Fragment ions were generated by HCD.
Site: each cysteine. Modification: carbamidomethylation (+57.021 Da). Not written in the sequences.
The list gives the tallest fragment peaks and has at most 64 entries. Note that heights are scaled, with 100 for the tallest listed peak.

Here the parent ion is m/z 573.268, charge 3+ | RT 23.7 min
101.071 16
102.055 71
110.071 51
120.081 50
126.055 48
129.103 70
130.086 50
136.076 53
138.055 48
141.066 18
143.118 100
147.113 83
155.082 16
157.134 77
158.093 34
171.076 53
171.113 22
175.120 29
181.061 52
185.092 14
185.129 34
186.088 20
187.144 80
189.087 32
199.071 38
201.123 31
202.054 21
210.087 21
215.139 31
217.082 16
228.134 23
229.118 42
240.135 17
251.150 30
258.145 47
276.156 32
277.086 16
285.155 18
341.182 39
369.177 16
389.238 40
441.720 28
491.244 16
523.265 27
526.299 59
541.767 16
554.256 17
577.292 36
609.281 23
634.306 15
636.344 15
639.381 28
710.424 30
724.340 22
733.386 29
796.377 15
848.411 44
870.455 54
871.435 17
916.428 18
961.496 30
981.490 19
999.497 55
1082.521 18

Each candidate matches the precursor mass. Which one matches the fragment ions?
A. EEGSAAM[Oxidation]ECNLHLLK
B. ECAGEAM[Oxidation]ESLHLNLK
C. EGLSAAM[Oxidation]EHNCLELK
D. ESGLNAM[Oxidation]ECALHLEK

The answer is ESGLNAM[Oxidation]ECALHLEK, option D. The number of matched b and y ions is 2 for A, 1 for B, 2 for C and 10 for D.

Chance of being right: 99%
Explained peaks:
147.11: y1
276.16: y2
389.24: y3
526.30: y4
639.38: y5
710.42: y6
870.46: y7
999.50: y8
609.28: y10^2+
217.08: b2
129.10: y1-H2O
130.09: y1-NH3
258.15: y2-H2O
981.49: y8-H2O
491.24: y8-H2O^2+
199.07: b2-H2O
369.18: b4-H2O
554.26: b6-H2O
102.06: a1
189.09: a2
285.16: int. GLN
110.07: immonium H
Probably mixed in: AIIDGVESVSR, charge 2, m/z 573.31; its peaks: y1 175.12, b2 185.13, y5 577.29, y7 733.39, y8 848.41, y9 961.50